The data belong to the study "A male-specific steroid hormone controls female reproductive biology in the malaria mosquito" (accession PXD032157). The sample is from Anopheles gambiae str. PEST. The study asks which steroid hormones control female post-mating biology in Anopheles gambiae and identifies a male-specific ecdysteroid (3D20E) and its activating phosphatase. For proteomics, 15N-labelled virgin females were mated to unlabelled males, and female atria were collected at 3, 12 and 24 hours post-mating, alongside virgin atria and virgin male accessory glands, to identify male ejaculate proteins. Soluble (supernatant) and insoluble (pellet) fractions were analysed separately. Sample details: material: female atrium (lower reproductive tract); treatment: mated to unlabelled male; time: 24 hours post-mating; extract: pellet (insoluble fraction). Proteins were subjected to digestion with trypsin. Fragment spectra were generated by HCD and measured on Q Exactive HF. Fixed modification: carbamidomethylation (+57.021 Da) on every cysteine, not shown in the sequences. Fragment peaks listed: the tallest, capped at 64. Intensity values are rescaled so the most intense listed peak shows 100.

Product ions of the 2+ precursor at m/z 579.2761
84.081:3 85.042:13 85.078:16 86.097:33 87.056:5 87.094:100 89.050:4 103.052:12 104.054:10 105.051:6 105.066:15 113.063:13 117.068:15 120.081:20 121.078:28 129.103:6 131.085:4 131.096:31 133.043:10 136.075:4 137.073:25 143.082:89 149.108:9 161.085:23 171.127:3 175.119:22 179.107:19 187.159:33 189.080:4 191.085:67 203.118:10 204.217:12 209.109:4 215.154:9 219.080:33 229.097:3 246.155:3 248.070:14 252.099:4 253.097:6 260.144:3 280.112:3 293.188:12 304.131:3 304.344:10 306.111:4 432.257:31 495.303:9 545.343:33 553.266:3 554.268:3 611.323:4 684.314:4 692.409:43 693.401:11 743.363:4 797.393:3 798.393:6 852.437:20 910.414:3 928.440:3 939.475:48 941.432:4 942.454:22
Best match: SMSCFLSVAR
Confidence in the match: firm, 99%
Monoisotopic mass: 1156.5369 Da | Explained intensity: 37% | Bond coverage: 7 of 9 | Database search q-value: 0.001 | Neutral mass: 1156.538 Da | Order not fixed by the main ion series: S1-M2, S7-V8
Peak identities:
86.097 → imm. L/I
104.054 → imm. M
120.081 → imm. F
133.043 → imm. C(cam)
175.119 → y1
191.085 → a2
219.080 → b2
246.155 → y2
306.111 → b3
432.257 → y4
545.343 → y5
692.409 → y6
852.437 → y7
939.475 → y8